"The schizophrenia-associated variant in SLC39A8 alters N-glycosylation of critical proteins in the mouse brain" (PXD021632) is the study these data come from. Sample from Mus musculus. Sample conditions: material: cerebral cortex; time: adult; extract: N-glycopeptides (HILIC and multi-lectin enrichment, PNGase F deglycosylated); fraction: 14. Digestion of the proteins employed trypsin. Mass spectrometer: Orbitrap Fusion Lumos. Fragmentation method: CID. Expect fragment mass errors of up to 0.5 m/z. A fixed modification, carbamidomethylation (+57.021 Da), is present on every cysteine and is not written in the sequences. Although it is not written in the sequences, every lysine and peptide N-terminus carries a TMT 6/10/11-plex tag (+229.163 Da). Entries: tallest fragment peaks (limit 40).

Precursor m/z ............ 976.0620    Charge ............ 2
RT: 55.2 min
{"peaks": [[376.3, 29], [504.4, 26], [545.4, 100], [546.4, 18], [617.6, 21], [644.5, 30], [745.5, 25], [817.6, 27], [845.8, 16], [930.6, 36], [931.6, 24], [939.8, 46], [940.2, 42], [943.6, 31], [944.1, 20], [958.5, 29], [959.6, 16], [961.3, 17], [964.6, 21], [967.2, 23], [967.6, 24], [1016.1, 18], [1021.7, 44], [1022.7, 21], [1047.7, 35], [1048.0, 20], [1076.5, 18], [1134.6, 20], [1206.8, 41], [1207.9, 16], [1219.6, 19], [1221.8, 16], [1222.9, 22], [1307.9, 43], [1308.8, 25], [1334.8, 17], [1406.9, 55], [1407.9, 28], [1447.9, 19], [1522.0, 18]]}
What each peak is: 376.3 -> y(1) +K; 504.4 -> y(2) +Q; 617.6 -> y(3) +I; 817.6 -> y(5) +SL; 964.6 -> y(6) +F; 1021.7 -> y(7) +G; 1206.8 -> y(9) +GQ; 1307.9 -> y(10) +T; 1406.9 -> y(11) +V; 1522.0 -> y(12) +N(+0.98); 545.4 -> b(3) +SIN(+0.98); 644.5 -> b(4) +V; 745.5 -> b(5) +T; 930.6 -> b(7) +GQ; 1134.6 -> b(9) +GF; 1221.8 -> b(10) +S; 1334.8 -> b(11) +L; 1447.9 -> b(12) +I; 967.2 -> parent-H2O++; 546.4 -> b(3) isotope; 931.6 -> b(7) isotope; 1022.7 -> y(7) isotope; 1207.9 -> y(9) isotope; 1308.8 -> y(10) isotope; 1407.9 -> y(11) isotope
Match: SIN(+0.98)VTGQGFSLIQK
ID confidence: probable, 95%
Chemical formula: C82[13C]8H149N19[15N]2O26
Calculated mass: 1950.1192 Da
Precursor error: -5.0 ppm
Share of listed intensity explained: 67%
Precursor neutral mass: 1950.109 Da
Stretches of unproven order: S1-I2, G6-Q7